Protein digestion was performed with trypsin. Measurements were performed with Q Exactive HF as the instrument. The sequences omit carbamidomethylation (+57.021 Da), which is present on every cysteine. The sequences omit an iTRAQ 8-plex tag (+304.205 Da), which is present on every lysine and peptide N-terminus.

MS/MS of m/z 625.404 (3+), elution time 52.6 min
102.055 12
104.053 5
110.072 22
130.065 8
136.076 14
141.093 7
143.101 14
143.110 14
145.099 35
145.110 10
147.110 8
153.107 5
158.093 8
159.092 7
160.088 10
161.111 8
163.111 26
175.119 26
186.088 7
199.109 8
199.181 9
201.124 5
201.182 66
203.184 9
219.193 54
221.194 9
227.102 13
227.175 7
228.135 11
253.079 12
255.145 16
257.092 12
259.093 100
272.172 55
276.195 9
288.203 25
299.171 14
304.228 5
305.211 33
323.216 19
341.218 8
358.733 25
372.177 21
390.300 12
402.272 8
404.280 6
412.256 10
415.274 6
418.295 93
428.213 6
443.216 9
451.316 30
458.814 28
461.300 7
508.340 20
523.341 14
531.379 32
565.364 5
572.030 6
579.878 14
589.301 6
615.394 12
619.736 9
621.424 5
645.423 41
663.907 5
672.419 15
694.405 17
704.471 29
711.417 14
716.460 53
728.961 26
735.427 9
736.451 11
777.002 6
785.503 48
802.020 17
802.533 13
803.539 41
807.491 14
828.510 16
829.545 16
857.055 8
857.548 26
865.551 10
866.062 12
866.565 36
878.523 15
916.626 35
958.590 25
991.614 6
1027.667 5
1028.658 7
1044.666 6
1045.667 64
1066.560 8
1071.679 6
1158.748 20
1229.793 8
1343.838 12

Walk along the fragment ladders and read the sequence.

Since the precursor at m/z 625.404 has charge 3+, its neutral mass is 1873.190 Da.

Reading the y ions from the C-terminus, with water plus a proton (19.018) as the start:
y1 175.119: +156.101 = R
y2 272.172: +97.053 = P
y3 704.471: +432.299 = K(+304.21)
y4 803.539: +99.068 = V
y5 916.626: +113.087 = L/I
y6 1045.667: +129.041 = E
y7 1158.748: +113.081 = L/I
y8 1229.793: +71.045 = A
y9 1343.838: +114.045 = N
Subtract the last y ion from the whole peptide (MH+): 530.36 = a mass that would fit L/I + L/I, after taking off the terminal +304.21

b series, reading in from the N-terminus, initial value a proton (1.007):
b1 418.295: +417.288 = L/I with the terminal +304.21
b2 531.379: +113.084 = L/I
b3 645.423: +114.044 = N
b4 716.460: +71.037 = A
b5 829.545: +113.085 = L/I
b6 958.590: +129.045 = E
b7 1071.679: +113.089 = L/I

The peptide that matches is LINAIELVKPR, with a calculated mass of 1873.197 Da. Caveat: nothing in these steps tells L from I.

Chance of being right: 99%
Identified fragments: Imm-E (102.055); y1-NH3 (158.093); y1 (175.119); internal NA (186.088); internal IN (228.135); y2-NH3 (255.145); y2 (272.172); internal INA (299.171); intact tag (305.211); a1 (390.300); y4^2 (402.272); internal INAI (412.256); b1 (418.295); internal NAIE (428.213); y5^2 (458.814); y6^2 (523.341); b2 (531.379); y7^2 (579.878); y8^2 (615.394); parent-NH3^3 (619.736); b3 (645.423); y9-NH3^2 (663.907); y9^2 (672.419); y3 (704.471); b4 (716.460); y10^2 (728.961); b9^2 (802.020); y4 (803.539); b5 (829.545); y5 (916.626); b6 (958.590); y6-H2O (1027.667); y6 (1045.667); b7 (1071.679); y7 (1158.748); y8 (1229.793); y9 (1343.838)